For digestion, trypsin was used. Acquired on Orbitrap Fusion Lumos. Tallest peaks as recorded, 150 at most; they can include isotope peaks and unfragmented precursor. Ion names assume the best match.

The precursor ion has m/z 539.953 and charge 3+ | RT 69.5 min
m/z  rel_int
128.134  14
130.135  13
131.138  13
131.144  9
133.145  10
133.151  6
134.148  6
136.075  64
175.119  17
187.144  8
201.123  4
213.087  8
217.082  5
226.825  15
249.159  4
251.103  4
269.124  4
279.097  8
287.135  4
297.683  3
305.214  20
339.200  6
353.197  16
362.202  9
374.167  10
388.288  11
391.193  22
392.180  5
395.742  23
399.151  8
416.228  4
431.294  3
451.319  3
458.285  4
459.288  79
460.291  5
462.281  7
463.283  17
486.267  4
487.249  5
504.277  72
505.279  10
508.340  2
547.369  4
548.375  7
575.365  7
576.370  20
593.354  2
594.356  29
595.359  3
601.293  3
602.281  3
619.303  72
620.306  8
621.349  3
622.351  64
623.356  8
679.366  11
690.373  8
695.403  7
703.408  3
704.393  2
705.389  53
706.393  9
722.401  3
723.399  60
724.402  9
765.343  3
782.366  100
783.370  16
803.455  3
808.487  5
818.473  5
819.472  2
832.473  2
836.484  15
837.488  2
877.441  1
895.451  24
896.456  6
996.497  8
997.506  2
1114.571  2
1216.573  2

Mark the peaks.
175.119 y1, 391.193 y3, 504.277 y4, 619.303 y5, 782.366 y6, 895.451 y7, 996.497 y8, 1216.573 y10, 459.288 b2, 622.351 b3, 723.399 b4, 836.484 b5, 1114.571 b7, 287.135 y2-NH3, 374.167 y3-NH3, 486.267 y4-H2O, 487.249 y4-NH3, 601.293 y5-H2O, 602.281 y5-NH3, 765.343 y6-NH3, 877.441 y7-H2O, 705.389 b4-H2O, 818.473 b5-H2O, 431.294 a2, 594.356 a3, 695.403 a4, 808.487 a5, 201.123 internal LS, 217.082 internal SE, 251.103 internal YD-CO, 279.097 internal YD, 392.180 internal LYD, 136.075 immonium Y, 305.214 whole tag, 128.134 reporter, 130.135 reporter, 131.138 reporter, 131.144 reporter, 133.145 reporter, 133.151 reporter, 134.148 reporter, 460.291 b2 13C, 505.279 y4 13C, 595.359 a3 13C, 620.306 y5 13C, 623.356 b3 13C, 706.393 b4-H2O 13C, 724.402 b4 13C, 783.370 y6 13C, 819.472 b5-H2O 13C, 837.488 b5 13C, 896.456 y7 13C, 997.506 y8 13C

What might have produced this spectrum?
[TMTpro]-PGYTLYDLSER (confident, 99%)

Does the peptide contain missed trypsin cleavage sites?
Count: 0.

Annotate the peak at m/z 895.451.
Ion y7 is the peak at m/z 895.451: the last 7 residues (LYDLSER), charge 1+.